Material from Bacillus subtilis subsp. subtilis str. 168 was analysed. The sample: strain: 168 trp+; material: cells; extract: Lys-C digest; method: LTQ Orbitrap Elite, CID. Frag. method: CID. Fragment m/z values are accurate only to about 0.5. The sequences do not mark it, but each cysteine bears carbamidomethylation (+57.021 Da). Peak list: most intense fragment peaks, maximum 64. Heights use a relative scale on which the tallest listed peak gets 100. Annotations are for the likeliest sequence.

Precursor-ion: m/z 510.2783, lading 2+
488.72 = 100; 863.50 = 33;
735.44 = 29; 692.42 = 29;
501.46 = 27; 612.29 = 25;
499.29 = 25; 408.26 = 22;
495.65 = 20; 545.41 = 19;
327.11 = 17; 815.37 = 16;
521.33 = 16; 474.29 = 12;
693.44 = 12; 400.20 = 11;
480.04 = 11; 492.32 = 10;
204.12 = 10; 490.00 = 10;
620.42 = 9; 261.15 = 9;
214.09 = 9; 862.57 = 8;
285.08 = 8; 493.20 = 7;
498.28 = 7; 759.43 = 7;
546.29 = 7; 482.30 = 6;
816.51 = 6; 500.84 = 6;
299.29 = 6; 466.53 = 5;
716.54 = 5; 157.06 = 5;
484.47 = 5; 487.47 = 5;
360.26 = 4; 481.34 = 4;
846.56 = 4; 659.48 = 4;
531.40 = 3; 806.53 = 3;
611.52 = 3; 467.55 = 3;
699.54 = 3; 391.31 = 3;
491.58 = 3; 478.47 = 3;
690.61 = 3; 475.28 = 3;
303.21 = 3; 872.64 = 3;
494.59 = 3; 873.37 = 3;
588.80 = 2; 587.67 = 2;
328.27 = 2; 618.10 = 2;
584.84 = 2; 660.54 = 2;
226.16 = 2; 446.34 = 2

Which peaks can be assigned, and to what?
261.15: y2
408.26: y3
521.33: y4
620.42: y5
735.44: y6
806.53: y7
863.50: y8
157.06: b1
214.09: b2
400.20: b4
499.29: b5
612.29: b6
759.43: b7
391.31: y3-NH3
481.34: b5-H2O
501.46: prec-H2O++

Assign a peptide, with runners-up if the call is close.
[Carbamyl]-LGADVLFNK
P(correct): 90%

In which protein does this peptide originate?
Molybdopterin molybdenumtransferase (moeA, O31703), residues 276 to 284.